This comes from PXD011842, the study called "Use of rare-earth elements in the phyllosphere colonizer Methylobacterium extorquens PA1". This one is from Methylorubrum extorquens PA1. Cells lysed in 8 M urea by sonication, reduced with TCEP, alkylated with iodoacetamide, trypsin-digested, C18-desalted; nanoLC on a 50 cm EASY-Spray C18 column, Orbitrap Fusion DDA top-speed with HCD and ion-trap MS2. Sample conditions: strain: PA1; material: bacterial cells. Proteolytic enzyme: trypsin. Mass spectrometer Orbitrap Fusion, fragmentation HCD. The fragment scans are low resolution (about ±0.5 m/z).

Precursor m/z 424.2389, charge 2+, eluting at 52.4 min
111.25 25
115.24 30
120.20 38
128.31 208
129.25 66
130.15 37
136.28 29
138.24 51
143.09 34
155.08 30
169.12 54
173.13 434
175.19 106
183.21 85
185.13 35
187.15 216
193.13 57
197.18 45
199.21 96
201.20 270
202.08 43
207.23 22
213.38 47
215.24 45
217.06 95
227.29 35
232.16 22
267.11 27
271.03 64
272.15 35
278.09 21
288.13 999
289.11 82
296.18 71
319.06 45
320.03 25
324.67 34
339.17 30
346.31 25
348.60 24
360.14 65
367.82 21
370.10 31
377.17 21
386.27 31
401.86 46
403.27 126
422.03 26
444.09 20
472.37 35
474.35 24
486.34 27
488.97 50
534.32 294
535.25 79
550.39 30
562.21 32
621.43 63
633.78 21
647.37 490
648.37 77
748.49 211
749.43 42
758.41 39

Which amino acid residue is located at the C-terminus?
Arginine, symbol R.

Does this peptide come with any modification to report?
None to report.

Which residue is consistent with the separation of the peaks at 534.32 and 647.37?
The separation is 113.05, consistent with leucine or isoleucine (L/I) at residue mass 113.08.

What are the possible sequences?
VTIMDLR (0.99)

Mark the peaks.
173.13 [a2], 175.19 [y1], 183.21 [b2-H2O], 201.20 [b2], 288.13 [y2], 296.18 [b3-H2O], 386.27 [y3-NH3], 403.27 [y3], 534.32 [y4], 535.25 [y4 13C], 647.37 [y5], 648.37 [y5 13C], 748.49 [y6], 749.43 [y6 13C]

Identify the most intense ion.
Ion y2 is the peak at m/z 288.13: the last 2 residues (LR), charge 1+.

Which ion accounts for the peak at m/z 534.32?
The peak at m/z 534.32 belongs to y4, i.e. the last 4 residues (MDLR), charge 1+.

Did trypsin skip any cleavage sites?
The peptide contains none.

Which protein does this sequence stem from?
GcrA cell cycle regulator (BK022_06290, A0A1S1P2Y4), residues 119 to 125.